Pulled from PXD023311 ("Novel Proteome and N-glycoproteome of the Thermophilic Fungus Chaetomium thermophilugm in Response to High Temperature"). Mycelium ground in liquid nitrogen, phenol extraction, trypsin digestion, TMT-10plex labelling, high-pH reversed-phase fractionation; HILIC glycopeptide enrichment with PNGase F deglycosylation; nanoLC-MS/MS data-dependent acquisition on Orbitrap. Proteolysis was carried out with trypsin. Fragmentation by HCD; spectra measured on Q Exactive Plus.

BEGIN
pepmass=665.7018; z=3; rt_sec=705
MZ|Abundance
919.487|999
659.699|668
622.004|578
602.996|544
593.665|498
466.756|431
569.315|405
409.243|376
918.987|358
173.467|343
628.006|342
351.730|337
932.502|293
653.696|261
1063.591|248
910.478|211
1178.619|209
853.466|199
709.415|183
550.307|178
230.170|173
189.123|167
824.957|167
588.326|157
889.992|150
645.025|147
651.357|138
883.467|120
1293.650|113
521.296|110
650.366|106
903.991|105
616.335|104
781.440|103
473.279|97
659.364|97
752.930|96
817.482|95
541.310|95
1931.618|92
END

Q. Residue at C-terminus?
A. L/I, that is, leucine or isoleucine.

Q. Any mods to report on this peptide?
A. Yes, specifically a TMT 6/10/11-plex tag on the N-terminus, a TMT 6/10/11-plex tag on K1 and a TMT 6/10/11-plex tag on K5.

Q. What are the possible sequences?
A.
#1 (tmt)-K(tmt)DDDK(tmt)QSGSGTGL - 99%

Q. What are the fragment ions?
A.
* 189.123 = y2
* 230.170 = intact tag
* 351.730 = b2^2
* 409.243 = b3^2
* 466.756 = b4^2
* 659.699 = precursor-H2O^3
* 709.415 = b6^2
* 752.930 = b7^2
* 781.440 = b8^2
* 817.482 = b3
* 824.957 = b9^2
* 853.466 = b10^2
* 903.991 = b11^2
* 932.502 = b4
* 1063.591 = y9
* 1178.619 = y10
* 1293.650 = y11

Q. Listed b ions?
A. b2, b3, b4, b6, b7, b8, b9, b10 and b11.